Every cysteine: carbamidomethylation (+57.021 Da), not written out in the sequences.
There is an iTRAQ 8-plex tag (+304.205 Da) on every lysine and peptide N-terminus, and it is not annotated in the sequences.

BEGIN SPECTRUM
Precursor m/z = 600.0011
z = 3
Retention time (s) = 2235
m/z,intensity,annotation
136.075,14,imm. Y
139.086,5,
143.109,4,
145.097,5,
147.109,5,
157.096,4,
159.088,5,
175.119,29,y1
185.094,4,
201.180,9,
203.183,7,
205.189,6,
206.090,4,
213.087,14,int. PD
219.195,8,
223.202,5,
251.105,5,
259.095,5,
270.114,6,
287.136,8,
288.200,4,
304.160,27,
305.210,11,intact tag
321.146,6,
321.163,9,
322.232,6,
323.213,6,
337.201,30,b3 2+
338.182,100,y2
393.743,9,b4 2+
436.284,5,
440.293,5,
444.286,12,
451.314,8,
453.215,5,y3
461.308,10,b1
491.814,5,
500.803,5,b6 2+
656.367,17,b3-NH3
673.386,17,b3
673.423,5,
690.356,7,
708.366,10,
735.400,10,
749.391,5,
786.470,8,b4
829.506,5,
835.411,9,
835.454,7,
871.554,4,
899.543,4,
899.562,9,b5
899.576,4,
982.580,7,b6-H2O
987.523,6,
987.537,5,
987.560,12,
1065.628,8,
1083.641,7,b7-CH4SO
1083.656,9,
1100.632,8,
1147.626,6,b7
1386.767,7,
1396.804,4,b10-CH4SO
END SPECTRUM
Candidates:
- RPDLLTM(ox)VVDYR, confident
Modified residues: oxidation on M7
Theoretical neutral mass: 1796.9762 Da
Matched intensity: 49%
Bonds covered: 9 of 11
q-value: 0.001
Protein match: Astrocytic phosphoprotein PEA-15 (PEA15, A0ABI7WXR1)
Residues: 260-271
Species: Felis catus
Precursor neutral mass: 1796.981 Da

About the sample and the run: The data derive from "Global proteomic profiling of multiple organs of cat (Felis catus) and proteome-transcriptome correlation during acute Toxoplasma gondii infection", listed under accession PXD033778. The origin of the sample is Felis catus. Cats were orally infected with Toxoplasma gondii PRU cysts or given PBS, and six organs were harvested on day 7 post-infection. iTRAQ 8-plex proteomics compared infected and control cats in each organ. The sample: time: 7 days post-infection. Protein cleavage by trypsin. Recorded on TripleTOF 5600.